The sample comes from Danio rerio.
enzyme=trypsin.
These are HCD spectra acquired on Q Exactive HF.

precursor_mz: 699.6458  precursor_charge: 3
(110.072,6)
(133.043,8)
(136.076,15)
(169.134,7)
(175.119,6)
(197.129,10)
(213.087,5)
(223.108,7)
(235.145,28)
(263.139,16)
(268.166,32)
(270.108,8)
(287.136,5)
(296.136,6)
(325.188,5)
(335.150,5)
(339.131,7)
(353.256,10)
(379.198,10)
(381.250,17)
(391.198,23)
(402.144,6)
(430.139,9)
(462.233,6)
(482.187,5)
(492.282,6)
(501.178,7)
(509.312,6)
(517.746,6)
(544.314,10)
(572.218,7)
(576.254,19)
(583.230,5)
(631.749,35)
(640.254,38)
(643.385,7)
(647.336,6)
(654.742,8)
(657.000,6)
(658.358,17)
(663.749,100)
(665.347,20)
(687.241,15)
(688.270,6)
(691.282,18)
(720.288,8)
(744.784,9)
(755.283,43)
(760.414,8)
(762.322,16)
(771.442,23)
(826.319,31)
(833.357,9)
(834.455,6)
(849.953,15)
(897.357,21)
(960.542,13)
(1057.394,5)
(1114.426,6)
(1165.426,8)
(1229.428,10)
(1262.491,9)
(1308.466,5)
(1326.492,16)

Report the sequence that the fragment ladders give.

The neutral mass is 2095.916 Da for the 3+ precursor at m/z 699.6458.

The y-ion series, read from the C-terminus, with a start of 19.018 (water plus a proton):
y1 175.119: +156.101 = R
y2 335.150: +160.031 = C(+57.02)
y3 482.187: +147.037 = M(+15.99)
y4 583.230: +101.043 = T
y5 640.254: +57.024 = G
y6 755.283: +115.029 = D
y7 826.319: +71.036 = A
y8 897.357: +71.038 = A
y9 1057.394: +160.037 = C(+57.02)
y11 1229.428: +172.034 = a mass that would fit D + G
y12 1326.492: +97.064 = P
From the last y ion up to MH+: 770.43 = a gap that this step does not resolve

Starting from a proton (1.007), the b series reads from the N-terminus:
b2 263.139: +262.132 = a mass that would fit V + Y
b3 391.198: +128.059 = Q
b? 658.358: +267.160 = a gap that this step does not resolve
b? 771.442: +113.084 = L/I

Sequence with mass gaps: [262.132 Da]Q[267.160 Da]LP[172.034 Da]C[Carbamidomethyl]AADGTM[Oxidation]C[Carbamidomethyl]R. L = Leu or Ile.

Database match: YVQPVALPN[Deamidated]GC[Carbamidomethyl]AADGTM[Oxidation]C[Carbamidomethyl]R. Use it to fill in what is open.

262.132 Da is YV, whose residues add up to 262.132.
267.160 Da is PVA, whose residues add up to 267.158.
172.034 Da is N[Deamidated]G, whose residues add up to 172.048.
Calculated mass 2095.913 Da; observed 2095.916 Da.

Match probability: 98%
Fragment annotation:
ion	m/z
y12++	663.749
y6	755.283
y5	640.254
y12-CH4SO++	631.749
PVA internal	268.166
y7	826.319
a2	235.145
b7	771.442
b3	391.198
y8	897.357
y5-CH4SO	576.254
y6-CH4SO	691.282
PVAL internal	381.250
b6	658.358
y12	1326.492
b2	263.139
y7-CH4SO	762.322
immonium Y	136.076
y11	1229.428
PV internal	197.129
y8-CH4SO	833.357
y12-CH4SO	1262.491
PN[Deamidated]GC[Carbamidomethyl] internal	430.139
PN[Deamidated]G internal	270.108
y12-H2O++	654.742
y13++	720.288
immonium C(cam)	133.043
PV-CO internal	169.134
PN[Deamidated]GC[Carbamidomethyl]A internal	501.178
PN[Deamidated]GC[Carbamidomethyl]AA internal	572.218
y1	175.119
y4	583.230
PN[Deamidated] internal	213.087
VQP internal	325.188
y3	482.187
y9	1057.394
y2	335.150